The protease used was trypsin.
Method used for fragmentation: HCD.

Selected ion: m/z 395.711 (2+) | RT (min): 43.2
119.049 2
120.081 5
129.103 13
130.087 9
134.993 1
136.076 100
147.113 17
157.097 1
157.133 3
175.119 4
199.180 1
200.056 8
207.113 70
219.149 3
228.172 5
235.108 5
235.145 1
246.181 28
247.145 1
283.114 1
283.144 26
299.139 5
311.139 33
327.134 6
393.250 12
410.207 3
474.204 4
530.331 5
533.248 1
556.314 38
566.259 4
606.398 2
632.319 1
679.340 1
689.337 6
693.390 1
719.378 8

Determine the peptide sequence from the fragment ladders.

The 2+ precursor ion, m/z 395.711, has neutral mass 789.407 Da.

y ladder (C-terminus first), start = water + proton (19.018):
y1 147.113: +128.095 = K
y2 246.181: +99.068 = V
y3 393.250: +147.069 = F
y4 556.314: +163.064 = Y
y5 719.378: +163.064 = Y
Delta (MH+ - last y): 71.04 = A

Record: peptide AYYFVK, matched; mass 789.406 Da, calculated.

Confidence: confident, 99%
Assigned peaks: imm. F at 120.081; y1-18 at 129.103; y1-17 at 130.087; imm. Y at 136.076; y1 at 147.113; a2 at 207.113; int(FV-28) at 219.149; y2-18 at 228.172; b2 at 235.108; y2 at 246.181; int(FV) at 247.145; int(YF-28) at 283.144; int(YY-28) at 299.139; int(YF) at 311.139; int(YY) at 327.134; y3 at 393.250; int(YFV) at 410.207; int(YYF) at 474.204; y4 at 556.314; y5 at 719.378